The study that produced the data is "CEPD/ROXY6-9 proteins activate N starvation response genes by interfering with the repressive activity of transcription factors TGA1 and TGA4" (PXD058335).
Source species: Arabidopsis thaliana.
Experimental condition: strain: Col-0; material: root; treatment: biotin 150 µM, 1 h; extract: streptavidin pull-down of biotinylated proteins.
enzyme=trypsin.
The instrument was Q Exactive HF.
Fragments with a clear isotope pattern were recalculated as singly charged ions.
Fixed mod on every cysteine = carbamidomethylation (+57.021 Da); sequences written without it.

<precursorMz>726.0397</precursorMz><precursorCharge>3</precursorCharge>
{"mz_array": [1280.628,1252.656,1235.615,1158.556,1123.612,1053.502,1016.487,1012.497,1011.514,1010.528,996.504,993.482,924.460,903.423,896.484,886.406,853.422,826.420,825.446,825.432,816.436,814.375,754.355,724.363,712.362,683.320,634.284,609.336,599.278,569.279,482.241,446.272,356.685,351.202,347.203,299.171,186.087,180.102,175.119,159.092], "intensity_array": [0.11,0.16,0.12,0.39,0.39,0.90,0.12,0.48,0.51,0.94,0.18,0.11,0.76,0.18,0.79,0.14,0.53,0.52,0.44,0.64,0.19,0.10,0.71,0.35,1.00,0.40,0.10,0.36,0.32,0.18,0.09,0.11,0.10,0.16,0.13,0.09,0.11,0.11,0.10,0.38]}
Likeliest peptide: REPSEIIANIEAVANSMGFK (very strong)
Precursor mass error: -1.0 ppm
Explained intensity: 64%
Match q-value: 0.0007
Ion assignments:
712.362 b6
1010.528 b9
1053.502 y10
896.484 b8
924.460 y9
754.355 y7
853.422 y8
825.446 b7
683.320 y6
1123.612 b10
724.363 y14-NH3^2
599.278 b5
569.279 y5
1252.656 b11
351.202 y3
1235.615 b11-NH3
186.087 AN internal
1280.628 y12
356.685 b6^2
482.241 y4
299.171 IAN internal